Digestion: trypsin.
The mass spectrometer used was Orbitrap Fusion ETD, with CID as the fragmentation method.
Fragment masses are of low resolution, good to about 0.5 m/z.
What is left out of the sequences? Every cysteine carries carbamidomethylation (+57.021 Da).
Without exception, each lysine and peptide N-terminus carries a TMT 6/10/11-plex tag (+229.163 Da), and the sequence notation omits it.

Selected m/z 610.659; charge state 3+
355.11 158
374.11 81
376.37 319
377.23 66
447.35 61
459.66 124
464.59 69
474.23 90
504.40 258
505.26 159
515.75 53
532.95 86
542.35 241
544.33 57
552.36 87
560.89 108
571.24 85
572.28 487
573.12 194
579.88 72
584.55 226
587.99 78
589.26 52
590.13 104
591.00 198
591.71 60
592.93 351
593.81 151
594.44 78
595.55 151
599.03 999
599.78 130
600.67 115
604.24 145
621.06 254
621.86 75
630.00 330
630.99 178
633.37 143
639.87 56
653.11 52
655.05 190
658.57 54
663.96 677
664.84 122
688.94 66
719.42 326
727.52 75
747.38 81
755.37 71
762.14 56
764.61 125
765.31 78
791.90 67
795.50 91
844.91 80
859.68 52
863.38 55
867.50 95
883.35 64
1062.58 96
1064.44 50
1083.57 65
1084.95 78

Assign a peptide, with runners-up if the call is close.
{"SGPTPPTSENEQK": "99%"}

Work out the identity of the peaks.
374.11 [b2] | 376.37 [y1] | 377.23 [y1 13C] | 504.40 [y2] | 532.95 [y7++] | 542.35 [b9++] | 572.28 [b4] | 573.12 [b4 13C] | 599.03 [b10++] | 630.00 [y9++] | 633.37 [y3] | 655.05 [b11-H2O++] | 663.96 [b11++] | 747.38 [y4] | 867.50 [b7] | 1064.44 [y7] | 1083.57 [b9]

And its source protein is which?
FYN-binding protein 1 (FYB1, O15117), residues 155 to 167.